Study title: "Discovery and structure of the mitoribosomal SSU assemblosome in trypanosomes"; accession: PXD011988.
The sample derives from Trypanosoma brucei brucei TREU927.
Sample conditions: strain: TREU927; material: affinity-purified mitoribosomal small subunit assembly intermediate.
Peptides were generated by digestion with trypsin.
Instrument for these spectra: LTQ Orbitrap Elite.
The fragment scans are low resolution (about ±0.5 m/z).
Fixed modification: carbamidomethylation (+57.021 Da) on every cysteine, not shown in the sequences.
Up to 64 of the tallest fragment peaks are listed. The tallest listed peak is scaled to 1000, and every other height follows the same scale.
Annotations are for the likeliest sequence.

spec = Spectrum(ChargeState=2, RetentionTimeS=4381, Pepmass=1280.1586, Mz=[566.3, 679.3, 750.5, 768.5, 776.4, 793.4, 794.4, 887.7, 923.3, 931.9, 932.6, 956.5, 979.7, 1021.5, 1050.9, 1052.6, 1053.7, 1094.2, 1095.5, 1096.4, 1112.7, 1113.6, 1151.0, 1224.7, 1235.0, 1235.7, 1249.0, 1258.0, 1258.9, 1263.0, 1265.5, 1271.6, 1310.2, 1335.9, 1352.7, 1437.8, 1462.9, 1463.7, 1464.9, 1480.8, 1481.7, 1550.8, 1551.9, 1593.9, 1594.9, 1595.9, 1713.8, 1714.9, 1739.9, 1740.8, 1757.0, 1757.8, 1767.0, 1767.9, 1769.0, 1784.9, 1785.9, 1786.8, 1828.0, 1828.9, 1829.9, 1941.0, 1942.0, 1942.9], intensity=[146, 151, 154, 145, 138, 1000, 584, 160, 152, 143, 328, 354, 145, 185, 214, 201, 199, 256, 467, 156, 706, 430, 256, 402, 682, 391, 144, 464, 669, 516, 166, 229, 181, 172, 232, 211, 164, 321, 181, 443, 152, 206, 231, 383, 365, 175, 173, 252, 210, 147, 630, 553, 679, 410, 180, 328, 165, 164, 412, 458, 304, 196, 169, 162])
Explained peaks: 793.4 -> y6, 1112.7 -> y8 +YR, 887.7 -> y13^2, 923.3 -> y14^2 +A, 979.7 -> y15^2 +L, 1050.9 -> y17^2 +AA, 1094.2 -> y18^2 +S, 1151.0 -> y19^2 +L, 1767.0 -> b16, 679.3 -> y5-NH3, 776.4 -> y6-NH3, 1352.7 -> y10-NH3, 1941.0 -> y15-NH3, 768.5 -> b9-H2O, 932.6 -> b17^2 or y7-NH3, 794.4 -> y6 M+1, 1113.6 -> y8 M+1, 1767.9 -> b16 M+1, 1942.0 -> y15-NH3 M+1
Candidate sequences:
1. ASTLSAALAYLQQEYRPYVVCR [0.90]
Calculated monoisotopic mass: 2558.2951 Da | Mass error: +2.9 ppm | Matched intensity: 33% | Backbone bonds with an ion: 8 of 21 | From protein: 3-hydroxyacyl-CoA dehydrogenase C-terminal domain-containing protein (Tb10.70.3190, Q38BJ2) | Position in protein: 931-952 | Protein's organism: Trypanosoma brucei | Measured neutral mass: 2558.303 Da | Residues whose order the peaks leave open: A1-T3, Y10-E14, Y15-R16, P17-R22